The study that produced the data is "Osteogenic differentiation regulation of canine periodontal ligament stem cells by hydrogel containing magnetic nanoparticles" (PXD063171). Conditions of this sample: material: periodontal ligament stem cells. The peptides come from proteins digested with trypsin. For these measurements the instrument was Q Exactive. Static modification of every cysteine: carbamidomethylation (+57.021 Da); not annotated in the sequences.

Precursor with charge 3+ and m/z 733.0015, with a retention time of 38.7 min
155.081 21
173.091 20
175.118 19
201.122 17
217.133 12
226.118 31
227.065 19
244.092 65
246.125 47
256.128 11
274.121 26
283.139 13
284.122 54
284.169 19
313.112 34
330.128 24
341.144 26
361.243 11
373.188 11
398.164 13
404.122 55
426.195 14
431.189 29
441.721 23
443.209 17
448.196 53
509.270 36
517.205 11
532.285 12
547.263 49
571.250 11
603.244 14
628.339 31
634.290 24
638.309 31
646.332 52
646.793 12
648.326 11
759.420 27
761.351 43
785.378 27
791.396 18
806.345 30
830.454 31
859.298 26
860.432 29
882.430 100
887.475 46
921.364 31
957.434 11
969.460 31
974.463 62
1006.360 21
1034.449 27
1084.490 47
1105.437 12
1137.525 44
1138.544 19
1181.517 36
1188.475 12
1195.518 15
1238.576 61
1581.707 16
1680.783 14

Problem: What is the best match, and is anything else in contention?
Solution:
- DQCIVDDITYNVNDTFHK [99%]

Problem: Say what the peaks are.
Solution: 227.065 [b2-NH3], 244.092 [b2], 284.169 [y2], 330.128 [internal-VDD], 373.188 [internal-CIV], 404.122 [b3], 443.209 [internal-IVDD], 517.205 [b4], 532.285 [y4], 761.351 [y6], 957.434 [y8-NH3], 974.463 [y8], 1137.525 [y9], 1238.576 [y10], 1581.707 [y13], 1680.783 [y14]